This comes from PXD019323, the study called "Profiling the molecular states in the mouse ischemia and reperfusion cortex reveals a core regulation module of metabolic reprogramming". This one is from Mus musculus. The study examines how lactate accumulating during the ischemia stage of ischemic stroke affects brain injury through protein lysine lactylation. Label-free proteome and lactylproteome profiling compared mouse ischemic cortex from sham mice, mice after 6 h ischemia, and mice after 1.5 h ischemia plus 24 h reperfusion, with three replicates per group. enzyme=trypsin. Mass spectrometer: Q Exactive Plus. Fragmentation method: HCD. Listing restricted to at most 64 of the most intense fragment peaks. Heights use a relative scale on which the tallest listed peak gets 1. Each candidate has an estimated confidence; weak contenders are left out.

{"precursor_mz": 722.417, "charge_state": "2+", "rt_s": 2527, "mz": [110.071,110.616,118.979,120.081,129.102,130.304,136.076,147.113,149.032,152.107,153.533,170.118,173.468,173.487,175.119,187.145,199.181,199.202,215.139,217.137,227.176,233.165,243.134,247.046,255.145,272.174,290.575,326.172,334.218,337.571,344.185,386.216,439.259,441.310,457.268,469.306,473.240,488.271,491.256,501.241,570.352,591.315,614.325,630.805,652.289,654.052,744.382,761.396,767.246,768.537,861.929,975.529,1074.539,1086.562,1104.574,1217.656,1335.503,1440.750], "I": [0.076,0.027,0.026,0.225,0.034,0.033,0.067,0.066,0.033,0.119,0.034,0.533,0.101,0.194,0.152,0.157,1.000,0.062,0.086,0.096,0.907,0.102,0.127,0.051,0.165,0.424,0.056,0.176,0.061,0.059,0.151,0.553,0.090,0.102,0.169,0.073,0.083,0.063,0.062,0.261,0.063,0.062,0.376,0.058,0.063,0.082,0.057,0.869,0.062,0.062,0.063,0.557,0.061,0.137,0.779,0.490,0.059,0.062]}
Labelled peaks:
ion	m/z
imm(F)	120.081
y1	175.119
a2	199.181
int(IE-CO)	215.139
b2	227.176
int(IE)	243.134
y2-NH3	255.145
y2	272.174
int(EK[+86.0368]-H2O)	326.172
int(EK[+86.0368])	344.185
y3	386.216
int(IEK[+86.0368]-H2O)	439.259
a4	441.310
int(IEK[+86.0368])	457.268
b4	469.306
y7++	488.271
y4	501.241
int(LIEK[+86.0368])	570.352
y5	614.325
y6-NH3	744.382
y6	761.396
y7	975.529
y8-H2O	1086.562
y8	1104.574
y9	1217.656
Candidate: LLIEK[+86.0368]FIDNPR
Estimated probability: 0.90
Mods: hydroxyisobutyrylation on K5
Bonds covered: 9 of 10
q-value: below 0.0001
Precursor neutral mass: 1442.819 Da